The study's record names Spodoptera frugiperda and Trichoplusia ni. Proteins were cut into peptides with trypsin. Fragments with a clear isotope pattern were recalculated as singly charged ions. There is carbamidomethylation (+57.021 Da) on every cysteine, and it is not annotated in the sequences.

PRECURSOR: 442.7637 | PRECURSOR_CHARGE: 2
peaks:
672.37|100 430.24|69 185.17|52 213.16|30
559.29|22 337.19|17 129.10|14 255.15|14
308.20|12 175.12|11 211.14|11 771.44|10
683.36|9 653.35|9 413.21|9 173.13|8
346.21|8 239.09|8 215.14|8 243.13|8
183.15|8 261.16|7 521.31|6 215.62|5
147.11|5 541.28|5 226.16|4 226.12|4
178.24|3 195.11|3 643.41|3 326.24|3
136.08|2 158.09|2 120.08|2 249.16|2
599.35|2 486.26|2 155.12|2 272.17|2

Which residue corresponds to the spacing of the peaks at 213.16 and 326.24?
The two peaks differ by 113.08; this matches leucine or isoleucine (L/I), residue mass 113.08.

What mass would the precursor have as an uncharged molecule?
883.513 Da, calculated as (m/z − 1.00728) × 2.

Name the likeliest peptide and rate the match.
LVLEPTGR
Est. probability: 98%

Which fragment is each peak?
{"y1-NH3": 158.09, "y1": 175.12, "a2": 185.17, "b2": 213.16, "internal LE-CO": 215.14, "y4(2+)": 215.62, "internal LE": 243.13, "b3": 326.24, "y4-NH3": 413.21, "y4": 430.24, "y5-H2O": 541.28, "y5": 559.29, "y6": 672.37, "y7": 771.44}

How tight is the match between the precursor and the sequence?
Theoretical m/z = 442.7636, thus error = +0.1 ppm.